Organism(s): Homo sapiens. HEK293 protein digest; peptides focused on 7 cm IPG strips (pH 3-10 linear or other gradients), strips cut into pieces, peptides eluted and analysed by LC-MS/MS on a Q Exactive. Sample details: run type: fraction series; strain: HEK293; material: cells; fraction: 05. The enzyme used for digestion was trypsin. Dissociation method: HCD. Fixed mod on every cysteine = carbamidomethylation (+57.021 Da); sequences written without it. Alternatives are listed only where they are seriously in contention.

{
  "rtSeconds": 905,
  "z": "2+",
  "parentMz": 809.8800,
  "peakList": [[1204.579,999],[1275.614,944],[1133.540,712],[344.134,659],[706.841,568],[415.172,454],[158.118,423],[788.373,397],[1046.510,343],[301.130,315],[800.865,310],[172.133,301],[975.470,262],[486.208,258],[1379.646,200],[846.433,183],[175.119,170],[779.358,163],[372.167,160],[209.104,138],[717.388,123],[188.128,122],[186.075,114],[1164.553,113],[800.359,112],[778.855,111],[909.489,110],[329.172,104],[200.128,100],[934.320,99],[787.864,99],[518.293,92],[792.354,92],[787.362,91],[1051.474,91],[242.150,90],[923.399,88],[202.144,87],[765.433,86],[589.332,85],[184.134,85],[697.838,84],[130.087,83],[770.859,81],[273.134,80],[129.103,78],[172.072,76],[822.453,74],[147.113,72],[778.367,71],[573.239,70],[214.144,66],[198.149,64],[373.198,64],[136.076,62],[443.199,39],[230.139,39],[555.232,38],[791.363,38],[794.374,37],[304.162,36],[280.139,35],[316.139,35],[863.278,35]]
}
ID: (carb)-YHAASAEEQATIER
Confidence: 99%
Elemental formula: C67H103N21O26 | Monoisotopic mass: 1617.7383 Da | Bond coverage: 12 of 13 | Organism: Homo sapiens | Measured neutral mass: 1617.745 Da | Residues whose order the peaks leave open: T11-I12
Fragment matches: y1 (175.119), y2 (304.162), y4 (518.293), y5 (589.332), y6 (717.388), y7 (846.433), y8 (975.470), y9 (1046.510), y10 (1133.540), y11 (1204.579), y12 (1275.614), y13^2+ (706.841), b2 (344.134), b3 (415.172), b4 (486.208), b5 (573.239), y13-H2O^2+ (697.838), b5-H2O (555.232), a2 (316.139), p-H2O^2+ (800.865), HA internal (209.104), HAA internal (280.139), Y immonium (136.076)